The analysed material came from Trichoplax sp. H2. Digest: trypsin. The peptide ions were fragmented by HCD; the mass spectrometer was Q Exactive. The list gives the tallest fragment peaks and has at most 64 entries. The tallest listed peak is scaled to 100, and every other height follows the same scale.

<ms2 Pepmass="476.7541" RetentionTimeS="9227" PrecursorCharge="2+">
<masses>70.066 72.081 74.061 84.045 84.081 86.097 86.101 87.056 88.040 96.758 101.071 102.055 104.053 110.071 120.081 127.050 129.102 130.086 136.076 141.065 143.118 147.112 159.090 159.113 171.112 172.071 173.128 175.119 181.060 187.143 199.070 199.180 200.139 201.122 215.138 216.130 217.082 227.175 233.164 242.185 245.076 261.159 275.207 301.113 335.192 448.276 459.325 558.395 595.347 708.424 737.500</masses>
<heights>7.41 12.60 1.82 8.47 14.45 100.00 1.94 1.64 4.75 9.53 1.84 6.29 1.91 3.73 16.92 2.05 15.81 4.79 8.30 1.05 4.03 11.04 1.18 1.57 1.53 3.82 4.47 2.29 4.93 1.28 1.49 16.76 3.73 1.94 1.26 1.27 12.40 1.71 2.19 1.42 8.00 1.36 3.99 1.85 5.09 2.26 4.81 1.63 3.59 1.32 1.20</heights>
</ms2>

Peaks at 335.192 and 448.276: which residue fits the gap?
A gap of 113.084 fits leucine or isoleucine (L/I), residue mass 113.084.

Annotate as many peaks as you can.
{"y1+": 147.112, "y3+": 335.192, "y4+": 448.276, "y5+": 595.347, "y6+": 708.424, "b2+": 245.076, "y1-H2O+": 129.102, "y1-NH3+": 130.086, "y4-NH3++": 216.130, "a1+": 88.040, "a2+": 217.082, "internal IT-CO": 187.143, "internal IT": 215.138, "internal LF-CO": 233.164, "internal LF": 261.159, "immonium T": 74.061, "immonium E-H2O": 84.045, "immonium K-NH3": 84.081, "immonium L/I": 86.097, "immonium E": 102.055, "immonium F": 120.081}

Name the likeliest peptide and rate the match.
DELFITSK
Estimated probability: 98%

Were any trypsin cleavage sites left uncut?
Count: 0.

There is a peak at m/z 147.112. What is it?
The ion at m/z 147.112 is y1+, corresponding to the last residue (K), charge 1+.

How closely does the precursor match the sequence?
The deviation from the calculated m/z of 476.7529 is +2.4 ppm.